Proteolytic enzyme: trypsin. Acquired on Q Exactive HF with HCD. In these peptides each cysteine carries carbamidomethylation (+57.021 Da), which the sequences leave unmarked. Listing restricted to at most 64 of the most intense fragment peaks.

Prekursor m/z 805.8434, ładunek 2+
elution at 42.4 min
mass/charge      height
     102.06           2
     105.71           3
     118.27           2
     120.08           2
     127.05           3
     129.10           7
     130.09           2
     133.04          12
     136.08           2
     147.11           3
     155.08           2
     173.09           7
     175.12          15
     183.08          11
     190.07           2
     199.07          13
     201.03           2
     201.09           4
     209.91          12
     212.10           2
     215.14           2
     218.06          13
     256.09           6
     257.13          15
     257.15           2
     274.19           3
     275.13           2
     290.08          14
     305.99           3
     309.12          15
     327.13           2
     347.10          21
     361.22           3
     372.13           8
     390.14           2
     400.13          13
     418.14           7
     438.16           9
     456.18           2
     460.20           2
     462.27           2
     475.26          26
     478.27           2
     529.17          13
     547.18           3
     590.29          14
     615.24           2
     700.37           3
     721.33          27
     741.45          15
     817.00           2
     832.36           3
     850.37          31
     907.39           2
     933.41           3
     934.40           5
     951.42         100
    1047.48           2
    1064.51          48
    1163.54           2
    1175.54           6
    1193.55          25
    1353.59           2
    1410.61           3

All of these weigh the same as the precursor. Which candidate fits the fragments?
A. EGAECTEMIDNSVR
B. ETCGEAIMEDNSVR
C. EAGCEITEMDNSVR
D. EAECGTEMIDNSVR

The answer is C. The b and y ion matches total 8 for A, 7 for B, 15 for C and 9 for D.

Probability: 0.99
Peak identities:
102.06	a(1)
133.04	imm(C(cam))
173.09	a(2)
175.12	y(1)
183.08	b(2)-H2O
190.07	internal GC-CO
201.09	b(2)
215.14	internal IT
218.06	internal GC
274.19	y(2)
290.08	internal CE
347.10	internal GCE
361.22	y(3)
400.13	b(4)-H2O
418.14	b(4)
475.26	y(4)
529.17	b(5)-H2O
547.18	b(5)
590.29	y(5)
721.33	y(6)
832.36	y(7)-H2O
850.37	y(7)
933.41	y(8)-H2O
934.40	y(8)-NH3
951.42	y(8)
1047.48	y(9)-NH3
1064.51	y(9)
1175.54	y(10)-H2O
1193.55	y(10)
1353.59	y(11)
1410.61	y(12)